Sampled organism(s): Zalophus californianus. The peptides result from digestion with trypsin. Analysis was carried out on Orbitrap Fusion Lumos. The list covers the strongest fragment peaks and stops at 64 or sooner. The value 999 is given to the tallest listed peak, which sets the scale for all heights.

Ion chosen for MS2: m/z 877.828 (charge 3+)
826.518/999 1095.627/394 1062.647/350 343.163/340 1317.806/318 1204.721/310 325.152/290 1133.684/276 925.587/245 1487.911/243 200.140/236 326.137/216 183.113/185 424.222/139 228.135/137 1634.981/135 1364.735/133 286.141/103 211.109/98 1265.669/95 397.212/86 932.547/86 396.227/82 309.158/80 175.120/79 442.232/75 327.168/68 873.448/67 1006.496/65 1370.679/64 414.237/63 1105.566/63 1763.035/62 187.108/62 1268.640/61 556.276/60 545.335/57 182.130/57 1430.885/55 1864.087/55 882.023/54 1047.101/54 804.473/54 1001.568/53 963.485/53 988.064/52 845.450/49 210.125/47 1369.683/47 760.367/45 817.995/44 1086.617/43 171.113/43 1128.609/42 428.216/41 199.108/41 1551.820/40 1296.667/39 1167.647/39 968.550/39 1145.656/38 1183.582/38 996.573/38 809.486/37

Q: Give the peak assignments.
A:
int(GI)	171.113
y1	175.120
int(PT)	199.108
a2	200.140
b2-H2O	210.125
b2-NH3	211.109
b2	228.135
int(PTQ-H2O)	309.158
b3-H2O	325.152
b3-NH3	326.137
int(PTQ)	327.168
b3	343.163
a4	414.237
b4-H2O	424.222
int(PTQT)	428.216
b4	442.232
int(PTQTGA)	556.276
y7-NH3	809.486
y15^2	817.995
y7	826.518
y17^2	882.023
y8	925.587
y18^2	932.547
y19-NH3^2	988.064
y19^2	996.573
y20^2	1047.101
y9	1062.647
y21-H2O^2	1086.617
y21^2	1095.627
y10	1133.684
b12-H2O	1183.582
y11	1204.721
b13-H2O	1296.667
y12	1317.806
y13	1430.885
y14	1487.911
b16-H2O	1551.820
y15	1634.981
y17	1763.035
y18	1864.087

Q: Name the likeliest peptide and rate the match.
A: QVDVPTQTGAFGILAAHVPTLQVLR, probability 99%

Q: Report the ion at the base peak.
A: m/z: 826.518 | Ion: y7 | Description: the last 7 residues (PTLQVLR), charge 1+